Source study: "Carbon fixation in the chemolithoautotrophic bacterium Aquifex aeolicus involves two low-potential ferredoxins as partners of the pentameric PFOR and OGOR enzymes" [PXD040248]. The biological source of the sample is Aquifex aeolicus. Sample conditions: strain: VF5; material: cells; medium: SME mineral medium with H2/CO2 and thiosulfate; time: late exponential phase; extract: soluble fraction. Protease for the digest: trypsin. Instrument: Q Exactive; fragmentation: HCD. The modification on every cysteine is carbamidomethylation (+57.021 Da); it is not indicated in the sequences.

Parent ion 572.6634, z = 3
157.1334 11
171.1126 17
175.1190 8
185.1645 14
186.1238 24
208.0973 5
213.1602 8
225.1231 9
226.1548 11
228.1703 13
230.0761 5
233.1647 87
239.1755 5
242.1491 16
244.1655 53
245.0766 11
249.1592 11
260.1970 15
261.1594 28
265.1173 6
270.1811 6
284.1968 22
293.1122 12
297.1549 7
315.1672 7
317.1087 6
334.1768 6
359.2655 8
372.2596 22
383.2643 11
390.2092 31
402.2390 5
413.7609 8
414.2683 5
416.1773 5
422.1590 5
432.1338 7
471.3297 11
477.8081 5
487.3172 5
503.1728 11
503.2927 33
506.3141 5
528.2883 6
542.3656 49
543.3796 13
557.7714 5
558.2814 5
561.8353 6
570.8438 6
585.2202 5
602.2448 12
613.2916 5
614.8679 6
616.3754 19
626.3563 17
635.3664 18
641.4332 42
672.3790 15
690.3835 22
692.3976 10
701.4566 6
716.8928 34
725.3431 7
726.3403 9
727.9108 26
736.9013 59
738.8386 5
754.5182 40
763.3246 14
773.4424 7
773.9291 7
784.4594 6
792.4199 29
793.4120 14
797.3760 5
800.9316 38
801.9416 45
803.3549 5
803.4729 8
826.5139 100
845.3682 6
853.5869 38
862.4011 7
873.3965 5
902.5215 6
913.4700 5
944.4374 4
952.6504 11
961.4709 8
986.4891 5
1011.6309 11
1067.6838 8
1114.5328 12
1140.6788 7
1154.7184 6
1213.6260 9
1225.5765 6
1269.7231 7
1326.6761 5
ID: LGLYEEGKPLILGSAR, probability 99%
Modified residues: none
Molecular formula: C78H130N20O23
Theoretical neutral mass: 1714.9618 Da
Precursor mass error: +3.8 ppm
Bond coverage: 13 of 15
From protein: tetrahydrofolate synthase (folC, O67833)
Precursor neutral mass: 1714.968 Da
Assigned peaks: 826.5139 is y8, 801.9416 is y15(2+), 716.8928 is y13(2+), 503.2927 is y5, 390.2092 is y4, 284.1968 is b3, 616.3754 is y6, 635.3664 is y12(2+), 171.1126 is b2, 626.3563 is y12-H2O(2+), 1011.6309 is y10, 692.3976 is b13(2+), 175.1190 is y1, 413.7609 is y8(2+), 773.4424 is y14(2+), 1269.7231 is y12, 297.1549 is int EGK-H2O, 315.1672 is int EGK, 1140.6788 is y11, 570.8438 is y11(2+), 334.1768 is int GLY, 561.8353 is y11-H2O(2+), 422.1590 is int YEE, 506.3141 is y10(2+), 477.8081 is y9(2+)
Likely co-fragmented peptide: FLADNSDVVLVAVKPK, 3+, precursor 572.33. Ions: 244.1655 is y2, 261.1594 is b2, 372.2596 is y3, 471.3297 is y4, 542.3656 is y5, 641.4332 is y6, 754.5182 is y7, 763.3246 is b7, 853.5869 is y8, 952.6504 is y9, 1067.6838 is y10, 1154.7184 is y11